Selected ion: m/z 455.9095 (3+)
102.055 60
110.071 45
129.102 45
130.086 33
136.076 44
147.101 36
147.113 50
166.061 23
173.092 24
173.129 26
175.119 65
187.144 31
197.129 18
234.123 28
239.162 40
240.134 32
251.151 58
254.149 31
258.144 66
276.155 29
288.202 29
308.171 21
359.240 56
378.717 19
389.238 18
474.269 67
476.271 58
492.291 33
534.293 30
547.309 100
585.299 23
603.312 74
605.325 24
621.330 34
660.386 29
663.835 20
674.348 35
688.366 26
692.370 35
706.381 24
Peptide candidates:
  LHGLAEAAEDALR, confident, 99%
Elemental formula: C58H96N18O20; Calculated monoisotopic mass: 1364.7048 Da; Intensity explained: 41%; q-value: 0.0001; Organism: Chlamydomonas reinhardtii; Neutral mass: 1364.707 Da; Order taken from the database: L1-H2, L4-A5
Annotation:
102.055 60 immonium E
110.071 45 immonium H
129.102 45 ?
130.086 33 ?
136.076 44 ?
147.101 36 ?
147.113 50 ?
166.061 23 ?
173.092 24 ?
173.129 26 ?
175.119 65 y1
187.144 31 ?
197.129 18 ?
234.123 28 ?
239.162 40 ?
240.134 32 ?
251.151 58 b2
254.149 31 ?
258.144 66 ?
276.155 29 ?
288.202 29 y2
308.171 21 b3
359.240 56 y3
378.717 19 ?
389.238 18 ?
474.269 67 y4
476.271 58 ?
492.291 33 b5
534.293 30 ?
547.309 100 ?
585.299 23 y5-H2O
603.312 74 y5
605.325 24 ?
621.330 34 b6
660.386 29 ?
663.835 20 ?
674.348 35 y6
688.366 26 ?
692.370 35 b7
706.381 24 ?
Likely co-fragmented peptide: KELYATIASLEK [z=3] - y1 147.113, b2 258.144, y2 276.155, y3 389.238, y4 476.271, b4 534.293, y5 547.309, b5 605.325

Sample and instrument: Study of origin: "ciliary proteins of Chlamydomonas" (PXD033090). Organism: Chlamydomonas reinhardtii. The sample: strain: 21gr (CC-1690, mt+); genotype: wild type; material: cilia. Enzymatic digestion was performed using trypsin. Spectra were recorded on Q Exactive HF using HCD fragmentation.